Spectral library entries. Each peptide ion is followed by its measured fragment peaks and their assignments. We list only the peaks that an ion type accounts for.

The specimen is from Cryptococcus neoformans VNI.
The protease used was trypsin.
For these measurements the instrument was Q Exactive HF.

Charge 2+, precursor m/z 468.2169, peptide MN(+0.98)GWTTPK
70.066	7 "imm. P"
74.061	3 "imm. T"
84.081	6 "imm. K-NH3"
104.053	100 "imm. M"
129.102	14 "y1-H2O"
147.113	3 "y1"
159.091	6 "imm. W"
219.080	9 "a2"
226.155	2 "y2-H2O"
244.165	17 "y2"
247.075	13 "b2"
304.096	3 "b3"
345.213	4 "y3"
446.260	6 "y4"
632.339	2 "y5"
689.361	14 "y6"
804.388	15 "y7"
How sure: 0.99

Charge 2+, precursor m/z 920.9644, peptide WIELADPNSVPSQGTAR
72.081	15 "imm. V"
86.097	29 "imm. L/I"
159.092	25 "imm. W"
175.119	17 "y1"
272.175	75 "a2"
300.171	43 "b2"
404.225	18 "y4"
427.257	10 "int IELA"
429.214	71 "b3"
500.249	23 "y10-NH3++"
542.295	32 "b4"
585.340	9 "a5"
613.332	21 "b5"
716.367	100 "y7"
728.364	26 "b6"
How sure: 0.99